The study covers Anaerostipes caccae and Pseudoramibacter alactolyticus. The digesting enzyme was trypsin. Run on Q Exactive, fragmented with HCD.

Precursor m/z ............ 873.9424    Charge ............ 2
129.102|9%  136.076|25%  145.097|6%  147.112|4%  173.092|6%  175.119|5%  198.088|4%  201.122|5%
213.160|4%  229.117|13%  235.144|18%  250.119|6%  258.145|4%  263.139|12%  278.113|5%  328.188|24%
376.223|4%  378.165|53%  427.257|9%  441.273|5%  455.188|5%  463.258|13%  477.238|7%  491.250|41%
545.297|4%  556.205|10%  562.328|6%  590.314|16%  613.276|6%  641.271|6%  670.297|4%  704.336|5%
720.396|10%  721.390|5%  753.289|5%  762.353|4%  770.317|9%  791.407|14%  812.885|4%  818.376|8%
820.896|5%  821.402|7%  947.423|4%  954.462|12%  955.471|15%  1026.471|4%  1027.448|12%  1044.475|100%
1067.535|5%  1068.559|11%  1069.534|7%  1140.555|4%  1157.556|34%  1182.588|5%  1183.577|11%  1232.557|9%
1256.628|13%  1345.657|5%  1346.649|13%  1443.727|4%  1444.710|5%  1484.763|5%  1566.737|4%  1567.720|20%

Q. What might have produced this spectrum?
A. YVDLVIPENNWEQK
Estimated confidence: secure

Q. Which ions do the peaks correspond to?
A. 147.112 [y1], 704.336 [y5], 818.376 [y6], 947.423 [y7], 1044.475 [y8], 1157.556 [y9], 1256.628 [y10], 263.139 [b2], 378.165 [b3], 491.250 [b4], 590.314 [b5], 129.102 [y1-H2O], 258.145 [y2-NH3], 1026.471 [y8-H2O], 1027.448 [y8-NH3], 1140.555 [b10-NH3], 235.144 [a2], 463.258 [a4], 201.122 [DL-CO internal], 213.160 [LV internal], 229.117 [DL internal], 328.188 [VDL internal], 427.257 [VDLV internal], 441.273 [DLVI internal], 455.188 [PENN internal], 641.271 [PENNW internal], 136.076 [imm. Y]